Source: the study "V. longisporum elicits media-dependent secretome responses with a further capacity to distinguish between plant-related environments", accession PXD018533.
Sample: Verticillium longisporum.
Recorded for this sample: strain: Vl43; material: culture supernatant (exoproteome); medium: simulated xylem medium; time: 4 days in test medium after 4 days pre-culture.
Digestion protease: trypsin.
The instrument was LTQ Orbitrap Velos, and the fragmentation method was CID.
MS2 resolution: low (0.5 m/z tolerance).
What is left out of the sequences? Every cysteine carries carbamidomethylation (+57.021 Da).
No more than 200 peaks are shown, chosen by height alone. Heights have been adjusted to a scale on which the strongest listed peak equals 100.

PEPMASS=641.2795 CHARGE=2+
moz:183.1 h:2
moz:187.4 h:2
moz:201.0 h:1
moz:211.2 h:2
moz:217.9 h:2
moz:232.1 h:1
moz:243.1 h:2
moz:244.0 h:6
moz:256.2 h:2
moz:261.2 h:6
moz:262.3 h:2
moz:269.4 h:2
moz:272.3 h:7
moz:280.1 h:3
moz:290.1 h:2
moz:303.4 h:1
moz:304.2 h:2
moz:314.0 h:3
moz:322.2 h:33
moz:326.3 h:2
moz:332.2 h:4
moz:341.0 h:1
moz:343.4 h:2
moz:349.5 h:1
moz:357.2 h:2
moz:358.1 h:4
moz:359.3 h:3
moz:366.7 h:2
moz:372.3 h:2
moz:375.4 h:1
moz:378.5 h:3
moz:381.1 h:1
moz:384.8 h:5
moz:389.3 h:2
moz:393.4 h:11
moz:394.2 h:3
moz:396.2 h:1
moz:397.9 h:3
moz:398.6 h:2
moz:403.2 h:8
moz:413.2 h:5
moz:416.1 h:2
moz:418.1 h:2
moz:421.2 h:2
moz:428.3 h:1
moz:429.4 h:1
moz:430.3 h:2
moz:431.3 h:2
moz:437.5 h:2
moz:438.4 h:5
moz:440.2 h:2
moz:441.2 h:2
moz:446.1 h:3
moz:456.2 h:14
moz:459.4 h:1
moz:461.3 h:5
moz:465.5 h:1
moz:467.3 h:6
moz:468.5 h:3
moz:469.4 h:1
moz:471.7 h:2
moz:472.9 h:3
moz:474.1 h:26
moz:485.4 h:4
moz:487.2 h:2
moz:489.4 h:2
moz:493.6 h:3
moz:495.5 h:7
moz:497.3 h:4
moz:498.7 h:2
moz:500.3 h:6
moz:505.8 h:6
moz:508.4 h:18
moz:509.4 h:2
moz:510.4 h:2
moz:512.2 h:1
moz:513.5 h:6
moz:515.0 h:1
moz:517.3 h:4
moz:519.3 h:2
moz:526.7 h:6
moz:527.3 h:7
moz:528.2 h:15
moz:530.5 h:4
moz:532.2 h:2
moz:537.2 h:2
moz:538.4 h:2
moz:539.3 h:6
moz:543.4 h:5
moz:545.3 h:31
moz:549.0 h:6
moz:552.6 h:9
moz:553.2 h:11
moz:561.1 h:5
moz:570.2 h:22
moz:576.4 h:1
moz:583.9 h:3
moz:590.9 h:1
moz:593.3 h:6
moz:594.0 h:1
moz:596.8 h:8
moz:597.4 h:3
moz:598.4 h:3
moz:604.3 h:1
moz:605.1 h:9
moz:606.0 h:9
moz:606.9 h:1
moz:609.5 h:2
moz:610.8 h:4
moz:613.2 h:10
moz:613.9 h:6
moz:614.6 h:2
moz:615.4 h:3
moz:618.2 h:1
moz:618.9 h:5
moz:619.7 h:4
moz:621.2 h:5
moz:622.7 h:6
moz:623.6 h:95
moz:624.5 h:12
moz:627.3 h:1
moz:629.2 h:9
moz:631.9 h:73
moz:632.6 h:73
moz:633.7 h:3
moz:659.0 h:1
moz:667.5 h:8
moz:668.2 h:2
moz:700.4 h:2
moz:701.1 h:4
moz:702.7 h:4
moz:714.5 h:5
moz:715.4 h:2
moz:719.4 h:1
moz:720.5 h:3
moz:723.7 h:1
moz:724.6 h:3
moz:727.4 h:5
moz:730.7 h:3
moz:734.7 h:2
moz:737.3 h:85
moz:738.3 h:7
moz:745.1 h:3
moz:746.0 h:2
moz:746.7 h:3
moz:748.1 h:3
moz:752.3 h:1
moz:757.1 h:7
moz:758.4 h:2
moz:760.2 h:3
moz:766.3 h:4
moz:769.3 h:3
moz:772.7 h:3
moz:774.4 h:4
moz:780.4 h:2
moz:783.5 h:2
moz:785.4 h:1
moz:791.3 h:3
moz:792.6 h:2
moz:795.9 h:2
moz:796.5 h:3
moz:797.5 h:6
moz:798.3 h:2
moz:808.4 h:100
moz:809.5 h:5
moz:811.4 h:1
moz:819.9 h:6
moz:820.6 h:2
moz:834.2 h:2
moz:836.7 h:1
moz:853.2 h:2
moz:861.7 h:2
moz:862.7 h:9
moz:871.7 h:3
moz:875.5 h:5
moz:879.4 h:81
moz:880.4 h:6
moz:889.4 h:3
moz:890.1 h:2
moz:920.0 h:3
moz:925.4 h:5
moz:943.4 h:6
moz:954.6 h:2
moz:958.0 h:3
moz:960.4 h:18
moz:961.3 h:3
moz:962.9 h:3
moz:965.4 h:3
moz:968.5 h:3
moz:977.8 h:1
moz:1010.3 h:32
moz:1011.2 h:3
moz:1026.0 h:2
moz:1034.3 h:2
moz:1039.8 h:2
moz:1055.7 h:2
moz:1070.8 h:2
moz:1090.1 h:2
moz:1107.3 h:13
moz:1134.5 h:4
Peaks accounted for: y(2) +FR = 322.2 | y(3) +A = 393.4 | y(4) +D = 508.4 | y(5) +D = 623.6 | y(6) +N = 737.3 | y(7) +A = 808.4 | y(8) +A = 879.4 | y(9) +M = 1010.3 | y(10)^2 +E = 570.2 | b(3) +AAE = 272.3 | b(4) +M = 403.2 | b(5) +A = 474.1 | b(6) +A = 545.3 | b(8) +ND = 774.4 | b(9) +D = 889.4 | b(10) +A = 960.4 | b(11) +F = 1107.3 | y(5)-H2O = 605.1 | y(11)-H2O^2 = 596.8 | b(5)-H2O = 456.2 | b(6)-H2O = 527.3 | parent-H2O^2 = 631.9 | y(3) isotope = 394.2 | y(4) isotope = 509.4 | y(5) isotope = 624.5 | y(6) isotope = 738.3 | y(7) isotope = 809.5 | y(8) isotope = 880.4 | b(10) isotope = 961.3 | y(9) isotope = 1011.2
Best hit: AAEMAANDDAFR (99%)
Mods: none | Formula: C52H80N16O20S | Monoisotopic mass: 1280.5456 Da | Error: -0.9 ppm | Matched intensity: 55% | Neutral mass: 1280.544 Da | Residues the ladder does not order: none